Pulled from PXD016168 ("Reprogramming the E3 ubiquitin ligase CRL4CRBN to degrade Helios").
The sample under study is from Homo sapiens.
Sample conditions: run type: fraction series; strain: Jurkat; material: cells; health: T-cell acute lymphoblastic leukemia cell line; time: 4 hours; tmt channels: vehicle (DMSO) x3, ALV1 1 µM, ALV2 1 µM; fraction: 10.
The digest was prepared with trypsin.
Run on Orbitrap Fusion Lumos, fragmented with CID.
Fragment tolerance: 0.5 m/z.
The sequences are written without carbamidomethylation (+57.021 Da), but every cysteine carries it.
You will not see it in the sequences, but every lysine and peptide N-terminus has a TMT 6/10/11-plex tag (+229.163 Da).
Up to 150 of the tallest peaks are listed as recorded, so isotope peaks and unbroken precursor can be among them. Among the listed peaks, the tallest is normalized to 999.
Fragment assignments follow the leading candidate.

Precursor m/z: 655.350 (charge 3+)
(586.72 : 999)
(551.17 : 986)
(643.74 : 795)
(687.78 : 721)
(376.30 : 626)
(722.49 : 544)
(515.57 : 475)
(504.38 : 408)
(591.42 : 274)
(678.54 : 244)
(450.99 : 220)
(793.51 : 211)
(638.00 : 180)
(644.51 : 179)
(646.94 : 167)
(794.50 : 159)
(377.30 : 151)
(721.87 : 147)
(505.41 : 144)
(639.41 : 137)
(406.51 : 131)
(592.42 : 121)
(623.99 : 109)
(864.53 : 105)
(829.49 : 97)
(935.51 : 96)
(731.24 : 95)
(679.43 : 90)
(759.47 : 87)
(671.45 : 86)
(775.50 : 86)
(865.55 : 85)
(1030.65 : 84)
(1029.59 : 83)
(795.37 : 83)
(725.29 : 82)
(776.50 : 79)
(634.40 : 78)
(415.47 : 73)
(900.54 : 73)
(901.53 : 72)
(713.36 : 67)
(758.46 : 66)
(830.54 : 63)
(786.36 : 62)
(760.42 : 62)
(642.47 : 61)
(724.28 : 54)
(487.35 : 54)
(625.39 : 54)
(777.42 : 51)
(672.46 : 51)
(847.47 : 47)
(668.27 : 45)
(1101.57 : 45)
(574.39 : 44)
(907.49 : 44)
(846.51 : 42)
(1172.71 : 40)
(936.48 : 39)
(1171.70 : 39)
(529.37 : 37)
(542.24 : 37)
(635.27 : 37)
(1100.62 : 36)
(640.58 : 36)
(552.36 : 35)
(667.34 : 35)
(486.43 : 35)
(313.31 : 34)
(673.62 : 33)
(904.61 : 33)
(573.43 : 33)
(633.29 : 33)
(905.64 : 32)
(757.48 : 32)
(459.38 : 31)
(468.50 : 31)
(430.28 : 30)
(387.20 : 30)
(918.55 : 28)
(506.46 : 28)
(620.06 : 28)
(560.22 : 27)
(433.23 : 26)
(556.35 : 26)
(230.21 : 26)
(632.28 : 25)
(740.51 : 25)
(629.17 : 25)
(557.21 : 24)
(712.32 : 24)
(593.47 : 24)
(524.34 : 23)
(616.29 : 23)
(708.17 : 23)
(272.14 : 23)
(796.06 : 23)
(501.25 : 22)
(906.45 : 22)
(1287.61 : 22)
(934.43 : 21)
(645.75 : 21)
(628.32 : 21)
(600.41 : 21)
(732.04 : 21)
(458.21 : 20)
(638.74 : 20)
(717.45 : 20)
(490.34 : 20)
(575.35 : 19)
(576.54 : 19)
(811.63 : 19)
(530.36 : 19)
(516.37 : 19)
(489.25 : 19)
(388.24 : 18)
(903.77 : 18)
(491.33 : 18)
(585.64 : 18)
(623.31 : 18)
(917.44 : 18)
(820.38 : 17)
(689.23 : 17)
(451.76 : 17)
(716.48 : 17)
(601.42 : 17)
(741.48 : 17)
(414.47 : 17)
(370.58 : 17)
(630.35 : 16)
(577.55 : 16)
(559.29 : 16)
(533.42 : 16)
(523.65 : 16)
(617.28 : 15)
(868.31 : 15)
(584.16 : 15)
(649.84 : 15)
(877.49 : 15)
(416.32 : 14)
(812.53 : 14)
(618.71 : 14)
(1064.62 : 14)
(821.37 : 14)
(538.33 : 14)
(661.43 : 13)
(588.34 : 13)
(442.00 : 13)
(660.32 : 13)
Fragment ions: y1 376.30, y2 504.38, y3 591.42, y5 793.51, y6 864.53, y7 935.51, b3 529.37, b4 600.41, b5 671.45, b6 758.46, b7 829.49, b8 900.54, b8++ 450.99, b9 1029.59, b9++ 515.57, b10 1100.62, b10++ 551.17, b11 1171.70, b11++ 586.72, b12++ 643.74, b13++ 687.78, b14++ 731.24, y2-NH3 487.35, y3-H2O 573.43, y3-NH3 574.39, y5-H2O 775.50, y6-H2O 846.51, y6-NH3 847.47, y7-NH3 918.55, b6-H2O 740.51, b14-H2O++ 721.87, y4 or b13-H2O++ 678.54, y1 iso1 377.30, y2 iso1 505.41, y3-NH3 iso1 575.35, y3 iso1 592.42, b7 iso1 830.54, y7 iso1 936.48
Best match: GLEAASAAEAADSSQK 99%
Mods: only the fixed ones; Theoretical neutral mass: 1963.0264 Da; Matched intensity: 62%; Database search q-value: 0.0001; Order not fixed by the main ion series: G1-E3